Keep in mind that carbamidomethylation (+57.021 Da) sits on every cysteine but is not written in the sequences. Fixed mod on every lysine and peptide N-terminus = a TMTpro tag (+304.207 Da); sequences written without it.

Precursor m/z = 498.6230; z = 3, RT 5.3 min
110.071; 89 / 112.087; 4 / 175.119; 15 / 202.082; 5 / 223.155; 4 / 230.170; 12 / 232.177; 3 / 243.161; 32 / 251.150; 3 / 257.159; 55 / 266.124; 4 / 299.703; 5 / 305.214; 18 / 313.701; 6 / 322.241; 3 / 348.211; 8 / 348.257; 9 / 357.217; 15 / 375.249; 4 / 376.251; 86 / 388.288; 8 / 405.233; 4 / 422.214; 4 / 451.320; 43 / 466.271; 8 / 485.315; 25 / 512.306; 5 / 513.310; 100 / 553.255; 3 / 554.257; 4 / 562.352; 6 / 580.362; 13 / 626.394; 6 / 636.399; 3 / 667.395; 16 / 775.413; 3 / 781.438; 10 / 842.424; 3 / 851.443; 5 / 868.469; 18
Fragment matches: 451.320 y1, 580.362 y2, 667.395 y3, 781.438 y4, 868.469 y5, 376.251 b1, 513.310 b2, 257.159 b2²⁺, 626.394 b3, 313.701 b3²⁺, 357.217 b4²⁺, 562.352 y2-H2O, 851.443 y5-NH3, 348.211 b4-H2O²⁺, 405.233 b5-H2O²⁺, 348.257 a1, 485.315 a2, 202.082 internal SN, 223.155 internal HI-CO, 251.150 internal HI, 110.071 imm. H, 305.214 intact tag
Best hit: AHISNSEK, 0.99
PTMs: only the fixed ones | Elemental formula: C52[13C]14H110N14[15N]4O20 | Theoretical neutral mass: 1492.8495 Da | Precursor mass error: -1.5 ppm | Protein match: Integrator complex subunit 13 (IntS13, Q8QZV7) | Location: 542-549 | Residues whose order the peaks leave open: none

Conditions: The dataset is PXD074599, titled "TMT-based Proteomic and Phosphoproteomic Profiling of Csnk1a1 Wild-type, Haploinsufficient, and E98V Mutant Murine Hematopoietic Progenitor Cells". The sample comes from Mus musculus. Sample details: material: hematopoietic progenitor cells; extract: total proteome; mixed genotypes: Csnk1a1 wild type, heterozygous floxed, haploinsufficient, E98V mutant; fraction: 28. Protease: trypsin. How were the spectra acquired? On Orbitrap Exploris 480, using HCD.